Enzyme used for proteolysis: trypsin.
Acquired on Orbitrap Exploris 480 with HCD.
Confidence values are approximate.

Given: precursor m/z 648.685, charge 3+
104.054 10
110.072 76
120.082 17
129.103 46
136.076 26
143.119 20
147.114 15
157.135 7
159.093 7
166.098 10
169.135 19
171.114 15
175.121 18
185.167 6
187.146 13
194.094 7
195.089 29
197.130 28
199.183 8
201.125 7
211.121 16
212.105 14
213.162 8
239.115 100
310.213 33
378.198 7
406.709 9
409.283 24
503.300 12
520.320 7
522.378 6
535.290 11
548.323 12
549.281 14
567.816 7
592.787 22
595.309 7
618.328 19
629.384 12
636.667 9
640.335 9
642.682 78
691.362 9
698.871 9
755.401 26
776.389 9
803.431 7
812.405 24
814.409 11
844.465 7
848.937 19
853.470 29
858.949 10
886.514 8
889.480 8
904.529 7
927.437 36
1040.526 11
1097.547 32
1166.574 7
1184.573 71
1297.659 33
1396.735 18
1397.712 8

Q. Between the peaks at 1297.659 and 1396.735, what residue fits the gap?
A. The match is valine (V): gap 99.076, residue mass 99.068.

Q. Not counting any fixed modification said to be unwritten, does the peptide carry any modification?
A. No, nothing to report.

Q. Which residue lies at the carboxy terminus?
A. Arginine (R).

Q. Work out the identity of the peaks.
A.
  110.072 immonium H
  143.119 GL-CO internal
  169.135 PV-CO internal
  171.114 GL internal
  175.121 y1
  185.167 VI-CO internal
  195.089 GH internal
  197.130 PV internal
  201.125 IS internal
  211.121 a2
  213.162 VI internal
  239.115 b2
  378.198 y6^2
  406.709 y7^2
  409.283 PVIV internal
  503.300 y4
  548.323 b5
  549.281 y10^2
  592.787 y11^2
  618.328 y5
  629.384 b6-H2O
  640.335 y12-H2O^2
  642.682 prec-H2O^3
  698.871 y13^2
  755.401 y14^2
  812.405 y7
  844.465 y16-H2O^2
  853.470 y16^2
  886.514 b9-H2O
  904.529 b9
  927.437 y8
  1040.526 y9
  1097.547 y10
  1166.574 y11-H2O
  1184.573 y11
  1297.659 y12
  1396.735 y13

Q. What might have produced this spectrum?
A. HTPVIVISGLDGHDQSIR (prob. 99%)

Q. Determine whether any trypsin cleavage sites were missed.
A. None present.